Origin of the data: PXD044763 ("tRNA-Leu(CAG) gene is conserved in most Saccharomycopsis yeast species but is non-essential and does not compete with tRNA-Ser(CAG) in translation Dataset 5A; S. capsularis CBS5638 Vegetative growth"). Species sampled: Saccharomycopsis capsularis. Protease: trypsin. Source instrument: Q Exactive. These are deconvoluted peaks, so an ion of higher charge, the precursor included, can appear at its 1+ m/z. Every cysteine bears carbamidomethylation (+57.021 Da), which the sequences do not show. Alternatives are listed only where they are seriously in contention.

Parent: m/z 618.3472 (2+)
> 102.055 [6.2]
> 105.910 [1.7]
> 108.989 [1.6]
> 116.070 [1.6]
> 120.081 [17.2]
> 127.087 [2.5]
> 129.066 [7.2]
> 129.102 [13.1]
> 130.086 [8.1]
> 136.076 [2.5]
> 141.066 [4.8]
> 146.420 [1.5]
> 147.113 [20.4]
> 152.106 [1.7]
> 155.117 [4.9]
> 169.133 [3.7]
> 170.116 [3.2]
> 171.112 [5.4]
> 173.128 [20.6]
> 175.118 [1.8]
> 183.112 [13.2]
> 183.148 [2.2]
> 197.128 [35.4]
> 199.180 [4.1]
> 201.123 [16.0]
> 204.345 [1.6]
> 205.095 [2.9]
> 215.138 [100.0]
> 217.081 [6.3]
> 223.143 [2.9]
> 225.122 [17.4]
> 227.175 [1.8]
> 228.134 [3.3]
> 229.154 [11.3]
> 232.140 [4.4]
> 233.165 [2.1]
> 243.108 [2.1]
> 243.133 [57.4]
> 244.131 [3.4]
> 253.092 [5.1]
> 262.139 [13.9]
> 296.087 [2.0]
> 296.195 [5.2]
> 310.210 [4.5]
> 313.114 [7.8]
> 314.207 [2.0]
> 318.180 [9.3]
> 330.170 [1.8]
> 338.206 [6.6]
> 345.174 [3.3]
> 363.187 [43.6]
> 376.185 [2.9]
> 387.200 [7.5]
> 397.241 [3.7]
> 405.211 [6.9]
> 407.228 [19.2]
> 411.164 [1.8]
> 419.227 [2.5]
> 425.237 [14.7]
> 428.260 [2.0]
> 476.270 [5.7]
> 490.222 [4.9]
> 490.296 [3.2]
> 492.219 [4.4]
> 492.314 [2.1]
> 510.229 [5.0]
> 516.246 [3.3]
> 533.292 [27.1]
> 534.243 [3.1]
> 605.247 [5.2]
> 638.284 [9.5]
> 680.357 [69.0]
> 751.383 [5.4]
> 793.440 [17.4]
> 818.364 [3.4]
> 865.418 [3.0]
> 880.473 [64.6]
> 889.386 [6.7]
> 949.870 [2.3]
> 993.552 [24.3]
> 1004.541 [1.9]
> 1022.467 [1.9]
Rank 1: ELLSIFGITDK
Est. probability: 0.99
Alternative assignments: none
PTMs: none | Chemical formula: C57H94N12O18 | Share of listed intensity explained: 73% | Bonds covered: 9 of 10 | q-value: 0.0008 | Precursor neutral mass: 1234.680 Da | Residues whose order the peaks leave open: E1-L2
Annotation: 215.138: a2 | 680.357: y6 | 880.473: y8 | 243.133: b2 | 363.187: y3 | 533.292: y5 | 993.552: y9 | 173.128: int LS-CO | 147.113: y1 | 225.122: b2-H2O | 793.440: y7 | 120.081: imm. F | 201.123: int LS | 425.237: b4-H2O | 262.139: y2 | 183.112: int LS-H2O | 129.102: y1-H2O | 318.180: int IFG | 130.086: y1-NH3 | 405.211: int SIFG | 338.206: b3-H2O | 217.081: int TD | 102.055: a1 | 476.270: y4 | 171.112: int GI | 296.195: int LLS-H2O | 199.180: int LL-CO | 244.131: y2-H2O | 345.174: y3-H2O | 205.095: int FG | 419.227: int FGIT | 314.207: int LLS | 227.175: int LL